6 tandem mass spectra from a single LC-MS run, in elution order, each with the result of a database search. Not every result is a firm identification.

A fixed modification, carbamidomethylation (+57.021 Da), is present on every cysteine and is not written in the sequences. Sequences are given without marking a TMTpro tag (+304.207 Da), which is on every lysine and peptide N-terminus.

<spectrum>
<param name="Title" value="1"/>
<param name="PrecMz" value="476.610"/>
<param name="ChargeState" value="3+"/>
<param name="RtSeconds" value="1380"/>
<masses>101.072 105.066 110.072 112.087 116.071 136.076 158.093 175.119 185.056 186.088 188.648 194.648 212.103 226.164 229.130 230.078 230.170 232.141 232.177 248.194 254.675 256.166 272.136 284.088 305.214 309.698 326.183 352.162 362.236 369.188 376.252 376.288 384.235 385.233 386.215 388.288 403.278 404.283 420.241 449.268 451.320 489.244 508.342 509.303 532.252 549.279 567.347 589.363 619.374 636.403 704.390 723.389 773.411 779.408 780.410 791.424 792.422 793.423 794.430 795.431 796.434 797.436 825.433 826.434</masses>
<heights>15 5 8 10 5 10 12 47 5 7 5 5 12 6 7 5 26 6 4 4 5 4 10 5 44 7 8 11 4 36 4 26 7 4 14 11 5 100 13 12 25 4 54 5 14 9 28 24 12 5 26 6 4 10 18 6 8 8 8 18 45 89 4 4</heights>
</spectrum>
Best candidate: VANDSQGK picked at isotope +1 [high]
Chemical formula: C48[13C]14H105N13[15N]4O20; Monoisotopic mass: 1425.8073 Da
Marked peaks:
451.320  y1
226.164  y1++
508.342  y2
254.675  y2++
636.403  y3
404.283  b1
589.363  b3
704.390  b4
791.424  b5
619.374  y3-NH3
773.411  b5-H2O
376.288  a1
101.072  imm Q
305.214  whole tag
792.422  b5 13C
793.423  b5 13C2

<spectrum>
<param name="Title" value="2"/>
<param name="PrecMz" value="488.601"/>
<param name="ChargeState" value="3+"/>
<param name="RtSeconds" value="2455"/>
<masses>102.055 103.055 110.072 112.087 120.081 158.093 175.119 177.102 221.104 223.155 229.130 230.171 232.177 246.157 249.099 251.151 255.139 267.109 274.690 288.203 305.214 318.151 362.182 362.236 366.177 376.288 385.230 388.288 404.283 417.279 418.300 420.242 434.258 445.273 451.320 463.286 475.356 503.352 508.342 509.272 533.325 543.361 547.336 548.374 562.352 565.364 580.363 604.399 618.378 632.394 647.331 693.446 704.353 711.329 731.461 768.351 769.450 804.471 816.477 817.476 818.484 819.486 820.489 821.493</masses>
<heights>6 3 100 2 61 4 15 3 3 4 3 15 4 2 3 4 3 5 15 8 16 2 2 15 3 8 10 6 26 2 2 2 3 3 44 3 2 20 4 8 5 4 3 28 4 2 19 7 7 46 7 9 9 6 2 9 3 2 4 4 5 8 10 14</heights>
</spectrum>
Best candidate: GM(+15.99)SDGFPK picked at isotope +1 [high]
Chemical formula: C52[13C]14H105N11[15N]4O19S; Monoisotopic mass: 1461.7783 Da
Marked peaks:
451.320  y1
548.374  y2
274.690  y2++
362.236  b1
509.272  b2
711.329  b4
768.351  b5
445.273  b2-CH4SO
647.331  b4-CH4SO
704.353  b5-CH4SO
120.081  imm F
305.214  whole tag

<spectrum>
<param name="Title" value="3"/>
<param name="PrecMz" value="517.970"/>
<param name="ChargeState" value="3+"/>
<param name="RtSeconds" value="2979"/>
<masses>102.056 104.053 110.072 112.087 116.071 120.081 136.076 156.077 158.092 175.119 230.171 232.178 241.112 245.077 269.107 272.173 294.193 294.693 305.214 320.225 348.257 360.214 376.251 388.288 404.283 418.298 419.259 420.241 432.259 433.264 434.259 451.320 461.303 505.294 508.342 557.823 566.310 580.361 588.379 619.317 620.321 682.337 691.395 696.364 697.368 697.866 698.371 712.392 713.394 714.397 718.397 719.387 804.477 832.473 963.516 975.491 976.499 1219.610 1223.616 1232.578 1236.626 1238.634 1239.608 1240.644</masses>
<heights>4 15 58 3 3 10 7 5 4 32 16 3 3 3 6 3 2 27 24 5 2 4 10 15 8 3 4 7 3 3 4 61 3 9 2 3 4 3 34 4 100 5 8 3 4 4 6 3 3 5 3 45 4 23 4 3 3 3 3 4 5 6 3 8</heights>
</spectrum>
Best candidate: AEDVLMHK picked at isotope +1 [high]
Chemical formula: C56[13C]14H117N13[15N]4O19S; Monoisotopic mass: 1549.8783 Da
Marked peaks:
451.320  y1
588.379  y2
294.693  y2++
360.214  y3++
376.251  b1
505.294  b2
620.321  b3
719.387  b4
832.473  b5
963.516  b6
348.257  a1
691.395  a4
804.477  a5
241.112  internal-MH-CO
245.077  internal-ED
269.107  internal-MH
102.056  imm E
104.053  imm M
110.072  imm H
305.214  whole tag

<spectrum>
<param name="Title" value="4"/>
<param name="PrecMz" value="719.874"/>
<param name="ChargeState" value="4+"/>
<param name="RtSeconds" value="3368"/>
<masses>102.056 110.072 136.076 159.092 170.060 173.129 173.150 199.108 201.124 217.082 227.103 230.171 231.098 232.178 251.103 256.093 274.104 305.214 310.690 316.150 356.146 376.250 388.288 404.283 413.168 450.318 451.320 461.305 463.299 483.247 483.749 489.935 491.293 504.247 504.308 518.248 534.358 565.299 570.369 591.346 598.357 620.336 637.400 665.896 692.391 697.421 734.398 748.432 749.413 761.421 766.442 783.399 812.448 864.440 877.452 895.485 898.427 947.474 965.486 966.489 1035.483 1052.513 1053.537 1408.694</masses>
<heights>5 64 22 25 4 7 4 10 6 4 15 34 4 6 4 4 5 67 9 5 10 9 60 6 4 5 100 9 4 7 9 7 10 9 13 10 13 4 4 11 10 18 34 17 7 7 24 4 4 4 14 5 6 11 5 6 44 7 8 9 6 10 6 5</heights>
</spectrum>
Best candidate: WEYDHKPEEGTEEWK picked at isotope +1 [high]
Chemical formula: C113[13C]21H194N24[15N]6O39; Monoisotopic mass: 2874.4646 Da
Marked peaks:
451.320  y1
637.400  y2
766.442  y3
895.485  y4
1408.694  y9
491.293  b1
620.336  b2
783.399  b3
898.427  b4
1035.483  b5
518.248  b5++
734.398  b6++
489.935  b6+++
565.299  b8+++
310.690  y2-NH3++
748.432  y3-H2O
749.413  y3-NH3
463.299  a1
199.108  internal-PE-CO
227.103  internal-PE
231.098  internal-TE
356.146  internal-PEE
413.168  internal-PEEG
570.369  internal-HK
102.056  imm E
110.072  imm H
136.076  imm Y
159.092  imm W
305.214  whole tag

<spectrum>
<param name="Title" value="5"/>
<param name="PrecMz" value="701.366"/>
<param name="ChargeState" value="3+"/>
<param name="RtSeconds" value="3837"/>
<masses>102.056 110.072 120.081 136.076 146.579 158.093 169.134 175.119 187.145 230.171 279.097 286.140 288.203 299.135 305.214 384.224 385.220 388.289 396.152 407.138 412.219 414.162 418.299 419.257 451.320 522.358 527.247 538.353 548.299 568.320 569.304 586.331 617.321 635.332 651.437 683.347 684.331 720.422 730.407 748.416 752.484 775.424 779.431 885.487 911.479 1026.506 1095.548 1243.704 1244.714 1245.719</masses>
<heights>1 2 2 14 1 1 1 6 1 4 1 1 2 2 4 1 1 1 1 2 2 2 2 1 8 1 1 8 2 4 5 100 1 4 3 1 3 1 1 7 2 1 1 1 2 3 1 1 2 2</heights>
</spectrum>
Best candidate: NESLYDCYTLSK picked at isotope +1 [high]
Chemical formula: C80[13C]14H147N17[15N]4O30S; Monoisotopic mass: 2100.0695 Da
Marked peaks:
451.320  y1
538.353  y2
651.437  y3
752.484  y4
419.257  b1
548.299  b2
635.332  b3
748.416  b4
911.479  b5
1026.506  b6
617.321  b3-H2O
730.407  b4-H2O
720.422  a4
102.056  imm E
136.076  imm Y
305.214  whole tag

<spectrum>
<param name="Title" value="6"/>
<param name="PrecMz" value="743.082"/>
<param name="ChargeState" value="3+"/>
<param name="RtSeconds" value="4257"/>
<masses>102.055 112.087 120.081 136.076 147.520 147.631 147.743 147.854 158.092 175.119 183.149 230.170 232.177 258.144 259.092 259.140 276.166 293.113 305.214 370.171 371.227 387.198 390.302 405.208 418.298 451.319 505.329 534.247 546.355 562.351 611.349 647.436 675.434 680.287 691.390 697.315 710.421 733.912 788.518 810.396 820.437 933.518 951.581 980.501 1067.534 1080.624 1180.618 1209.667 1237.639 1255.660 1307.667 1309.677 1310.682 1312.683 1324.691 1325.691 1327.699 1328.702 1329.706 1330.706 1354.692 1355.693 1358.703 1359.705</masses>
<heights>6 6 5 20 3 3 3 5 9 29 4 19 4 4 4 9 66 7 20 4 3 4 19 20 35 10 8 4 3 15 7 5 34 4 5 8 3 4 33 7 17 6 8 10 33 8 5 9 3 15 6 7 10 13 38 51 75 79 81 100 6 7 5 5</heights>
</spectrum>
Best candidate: SAVEEIVASPASAVCK picked at isotope +1 [medium]
Marked peaks:
451.319  y1
611.349  y2
710.421  y3
562.351  b3
691.390  b4
820.437  b5
933.518  b6
102.055  imm E
305.214  whole tag

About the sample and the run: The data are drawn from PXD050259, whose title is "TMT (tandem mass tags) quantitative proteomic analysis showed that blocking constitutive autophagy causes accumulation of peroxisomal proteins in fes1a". The specimen is from Arabidopsis thaliana. Recorded for this sample: material: seedlings; medium: MS solid medium. Protein digestion was performed with trypsin. Instrument and fragmentation method: Q Exactive HF, HCD.